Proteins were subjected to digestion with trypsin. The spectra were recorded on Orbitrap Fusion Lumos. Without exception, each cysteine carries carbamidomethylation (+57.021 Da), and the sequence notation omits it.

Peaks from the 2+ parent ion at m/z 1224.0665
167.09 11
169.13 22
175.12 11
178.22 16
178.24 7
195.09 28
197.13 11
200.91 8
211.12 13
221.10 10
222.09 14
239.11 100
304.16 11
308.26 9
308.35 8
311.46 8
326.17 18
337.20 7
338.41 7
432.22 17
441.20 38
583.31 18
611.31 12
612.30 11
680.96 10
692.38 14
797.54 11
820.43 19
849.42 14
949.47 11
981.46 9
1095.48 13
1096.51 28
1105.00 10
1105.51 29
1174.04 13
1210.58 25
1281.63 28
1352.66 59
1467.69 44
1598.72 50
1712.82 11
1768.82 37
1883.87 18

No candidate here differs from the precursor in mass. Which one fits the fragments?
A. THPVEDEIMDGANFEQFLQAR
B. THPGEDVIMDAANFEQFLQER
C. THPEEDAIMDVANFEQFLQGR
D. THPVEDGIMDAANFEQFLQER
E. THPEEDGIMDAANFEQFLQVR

Option D.

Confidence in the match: almost certain, 99%
Ion assignments: 239.11 b(2), 1352.66 y(11), 1598.72 y(13), 1467.69 y(12), 441.20 int. PVED, 1768.82 y(15), 1096.51 y(19)-NH3^2, 1281.63 y(10), 1210.58 y(9), 169.13 int. PV-CO, 820.43 y(6), 326.17 int. PVE, 1883.87 y(16), 432.22 y(3), 692.38 y(5), 849.42 b(8), 211.12 a(2), 1095.48 b(10), 304.16 y(2), 197.13 int. PV, 175.12 y(1), 949.47 y(7), 1105.00 y(19)^2, 221.10 b(2)-H2O